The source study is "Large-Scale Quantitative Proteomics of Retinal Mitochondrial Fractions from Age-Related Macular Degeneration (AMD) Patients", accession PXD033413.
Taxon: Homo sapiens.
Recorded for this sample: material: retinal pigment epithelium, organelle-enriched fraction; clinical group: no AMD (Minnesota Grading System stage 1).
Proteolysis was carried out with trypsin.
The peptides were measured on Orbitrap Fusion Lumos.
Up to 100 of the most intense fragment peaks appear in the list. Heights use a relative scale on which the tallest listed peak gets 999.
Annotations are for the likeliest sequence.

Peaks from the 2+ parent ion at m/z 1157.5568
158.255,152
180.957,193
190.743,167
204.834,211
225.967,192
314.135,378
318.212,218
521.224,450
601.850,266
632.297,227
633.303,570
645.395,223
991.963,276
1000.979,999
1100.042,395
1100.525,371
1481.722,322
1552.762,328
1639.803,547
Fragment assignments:
b_3 314.135
y_6 645.395
y_18-H2O 2+ 991.963
y_18 2+ 1000.979
y_20 2+ 1100.042
y_13 1481.722
y_14 1552.762
y_15 1639.803
Peptide: DPTPTYSATEDTFKDTANLVK - 0.90
Formula: C101H156N24O38; Theoretical neutral mass: 2313.1012 Da; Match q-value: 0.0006; Source protein: Low-density lipoprotein receptor-related protein 2 (LRP2, P98164)